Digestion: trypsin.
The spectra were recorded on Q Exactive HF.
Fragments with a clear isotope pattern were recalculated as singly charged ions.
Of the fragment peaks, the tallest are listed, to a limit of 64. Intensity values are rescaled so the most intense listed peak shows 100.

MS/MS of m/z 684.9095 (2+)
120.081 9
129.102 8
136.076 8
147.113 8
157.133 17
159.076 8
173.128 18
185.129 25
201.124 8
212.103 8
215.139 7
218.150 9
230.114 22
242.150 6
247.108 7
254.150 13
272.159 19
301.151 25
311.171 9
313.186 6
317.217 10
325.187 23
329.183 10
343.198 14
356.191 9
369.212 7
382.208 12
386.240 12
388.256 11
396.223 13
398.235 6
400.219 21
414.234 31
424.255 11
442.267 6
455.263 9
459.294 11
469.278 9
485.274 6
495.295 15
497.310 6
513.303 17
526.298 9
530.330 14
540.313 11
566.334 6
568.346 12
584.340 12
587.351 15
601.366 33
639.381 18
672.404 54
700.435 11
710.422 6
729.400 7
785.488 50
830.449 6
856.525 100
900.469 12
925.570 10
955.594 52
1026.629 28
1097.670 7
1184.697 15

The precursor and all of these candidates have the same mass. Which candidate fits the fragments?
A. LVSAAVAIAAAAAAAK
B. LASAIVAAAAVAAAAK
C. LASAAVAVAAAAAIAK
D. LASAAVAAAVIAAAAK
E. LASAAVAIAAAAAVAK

Choice E (LASAAVAIAAAAAVAK). Matched b and y ions per candidate: 3 for A, 11 for B, 14 for C, 14 for D and 20 for E.

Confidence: probable
Labelled peaks:
m/z 147.11: y1
m/z 218.15: y2
m/z 317.22: y3
m/z 388.26: y4
m/z 459.29: y5
m/z 530.33: y6
m/z 601.37: y7
m/z 672.40: y8
m/z 785.49: y9
m/z 856.53: y10
m/z 955.59: y11
m/z 1026.63: y12
m/z 1097.67: y13
m/z 1184.70: y14
m/z 185.13: b2
m/z 272.16: b3
m/z 343.20: b4
m/z 414.23: b5
m/z 513.30: b6
m/z 584.34: b7
m/z 129.10: y1-H2O
m/z 201.12: y2-NH3
m/z 442.27: y5-NH3
m/z 254.15: b3-H2O
m/z 325.19: b4-H2O
m/z 396.22: b5-H2O
m/z 495.30: b6-H2O
m/z 566.33: b7-H2O
m/z 157.13: a2
m/z 386.24: a5
m/z 159.08: internal AS
m/z 212.10: internal ASA-H2O
m/z 230.11: internal ASA
m/z 242.15: internal AAV
m/z 301.15: internal ASAA
m/z 313.19: internal AAVA
m/z 329.18: internal SAAV